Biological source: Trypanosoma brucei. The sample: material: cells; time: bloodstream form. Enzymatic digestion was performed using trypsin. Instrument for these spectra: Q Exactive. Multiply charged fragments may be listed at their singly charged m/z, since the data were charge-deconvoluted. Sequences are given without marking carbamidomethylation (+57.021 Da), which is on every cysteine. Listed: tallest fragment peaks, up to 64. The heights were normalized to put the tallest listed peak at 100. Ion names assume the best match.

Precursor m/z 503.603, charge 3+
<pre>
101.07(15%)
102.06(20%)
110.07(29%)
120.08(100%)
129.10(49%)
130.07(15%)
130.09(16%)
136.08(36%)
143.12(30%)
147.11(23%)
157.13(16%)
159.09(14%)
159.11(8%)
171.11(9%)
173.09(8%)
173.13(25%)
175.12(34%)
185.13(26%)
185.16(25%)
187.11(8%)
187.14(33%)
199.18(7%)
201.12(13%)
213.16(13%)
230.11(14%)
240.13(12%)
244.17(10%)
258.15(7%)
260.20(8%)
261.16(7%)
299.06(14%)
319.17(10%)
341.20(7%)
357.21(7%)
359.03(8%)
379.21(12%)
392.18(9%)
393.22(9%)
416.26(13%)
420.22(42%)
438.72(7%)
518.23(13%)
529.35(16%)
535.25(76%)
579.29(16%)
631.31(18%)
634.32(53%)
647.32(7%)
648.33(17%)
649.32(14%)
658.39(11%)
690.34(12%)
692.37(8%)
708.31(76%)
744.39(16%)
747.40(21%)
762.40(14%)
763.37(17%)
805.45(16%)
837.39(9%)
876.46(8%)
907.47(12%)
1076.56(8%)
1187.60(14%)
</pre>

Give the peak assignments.
a1 at 102.06 | immonium Y at 136.08 | y1 at 175.12 | b2-H2O at 240.13 | b2 at 258.15 | y3 at 319.17 | int(YDL) at 392.18 | y4 at 420.22 | b4-H2O at 518.23 | y5 at 535.25 | b5-H2O at 631.31 | y6 at 634.32 | b5 at 649.32 | b6-H2O at 744.39 | y7 at 747.40 | b6 at 762.40

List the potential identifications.
- EKYDLIIVDTSGR (0.99)

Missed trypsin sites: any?
Missed after K2; count 1.

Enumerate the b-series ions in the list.
b2, b5 and b6.

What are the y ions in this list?
y1, y3, y4, y5, y6 and y7.